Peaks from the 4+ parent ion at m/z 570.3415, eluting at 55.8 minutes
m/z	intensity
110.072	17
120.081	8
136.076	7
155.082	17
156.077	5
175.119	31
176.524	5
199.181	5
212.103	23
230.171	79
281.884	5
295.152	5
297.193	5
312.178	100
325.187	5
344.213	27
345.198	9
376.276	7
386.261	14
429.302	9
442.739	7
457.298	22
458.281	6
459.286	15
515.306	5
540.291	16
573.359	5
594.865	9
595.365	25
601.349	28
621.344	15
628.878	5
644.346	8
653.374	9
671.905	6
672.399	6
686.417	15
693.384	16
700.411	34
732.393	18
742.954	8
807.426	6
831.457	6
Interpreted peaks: 110.072 Imm-H | 155.082 internal-PG | 175.119 y1 | 212.103 internal-PGG | 230.171 intact tag | 295.152 y2-NH3 | 312.178 y2 | 325.187 internal-PGGI | 344.213 b1 | 429.302 a2 | 457.298 b2 | 540.291 y4 | 573.359 a4 | 594.865 b7 2+ | 601.349 b4 | 653.374 y5 | 671.905 b9 2+ | 700.411 b10 2+ | 732.393 b5 | 831.457 b6
Best match: [TMT6plex]-NIGSMVK[TMT6plex]PGGILIIDHR (very high, 99%)
Mass error: -1.2 ppm; Cleavages seen: 12 of 16; Source protein: Glycine N-methyltransferase (gnmt, Q6P607); Residues: 161-177; Species: Danio rerio; Termini: one end was not made by the enzyme

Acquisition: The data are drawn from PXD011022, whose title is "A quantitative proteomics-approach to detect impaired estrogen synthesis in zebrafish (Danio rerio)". The sample is from Danio rerio. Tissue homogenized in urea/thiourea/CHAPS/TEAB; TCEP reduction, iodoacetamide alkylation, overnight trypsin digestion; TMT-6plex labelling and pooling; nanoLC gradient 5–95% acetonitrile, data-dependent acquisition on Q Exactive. The sample was digested using trypsin. Measurements were performed with Q Exactive as the instrument.